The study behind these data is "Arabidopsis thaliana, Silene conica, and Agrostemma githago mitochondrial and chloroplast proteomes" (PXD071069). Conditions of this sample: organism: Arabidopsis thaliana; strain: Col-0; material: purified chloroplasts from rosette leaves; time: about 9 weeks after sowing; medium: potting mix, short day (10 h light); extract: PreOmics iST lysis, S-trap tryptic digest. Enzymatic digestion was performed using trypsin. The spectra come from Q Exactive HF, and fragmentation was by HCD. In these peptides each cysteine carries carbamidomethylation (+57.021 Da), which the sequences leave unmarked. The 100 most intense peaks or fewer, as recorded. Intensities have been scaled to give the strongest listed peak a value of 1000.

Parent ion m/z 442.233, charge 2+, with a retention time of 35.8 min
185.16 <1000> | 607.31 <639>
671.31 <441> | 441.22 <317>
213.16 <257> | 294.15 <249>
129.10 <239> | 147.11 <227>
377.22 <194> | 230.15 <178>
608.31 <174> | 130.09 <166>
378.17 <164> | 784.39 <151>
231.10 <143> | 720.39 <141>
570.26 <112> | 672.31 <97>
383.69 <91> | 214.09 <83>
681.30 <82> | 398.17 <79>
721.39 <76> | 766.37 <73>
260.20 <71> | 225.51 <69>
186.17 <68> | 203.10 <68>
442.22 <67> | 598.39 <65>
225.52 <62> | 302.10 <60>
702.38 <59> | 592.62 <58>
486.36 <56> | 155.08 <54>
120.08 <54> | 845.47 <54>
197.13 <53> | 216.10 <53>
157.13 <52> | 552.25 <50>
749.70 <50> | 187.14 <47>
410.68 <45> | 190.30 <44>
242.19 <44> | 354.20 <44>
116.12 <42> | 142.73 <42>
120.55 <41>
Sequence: VLTEFM[Oxidation]K
How sure: high
Modified residues: oxidation on M6
Calculated mass: 882.4521 Da
Share of listed intensity explained: 74%
Explained peaks:
ion	m/z
a2	185.16
y5-CH4SO	607.31
y5	671.31
b2	213.16
y2	294.15
y1-H2O	129.10
y1	147.11
y3-CH4SO	377.22
y2-CH4SO	230.15
y5-CH4SO M+1	608.31
y1-NH3	130.09
TEF internal	378.17
y6	784.39
TE internal	231.10
y6-CH4SO	720.39
y4	570.26
y5 M+1	672.31
y6-H2O^2	383.69
y6-CH4SO M+1	721.39
y6-H2O	766.37
a2 M+1	186.17
TE-CO internal	203.10
imm. F	120.08
y4-H2O	552.25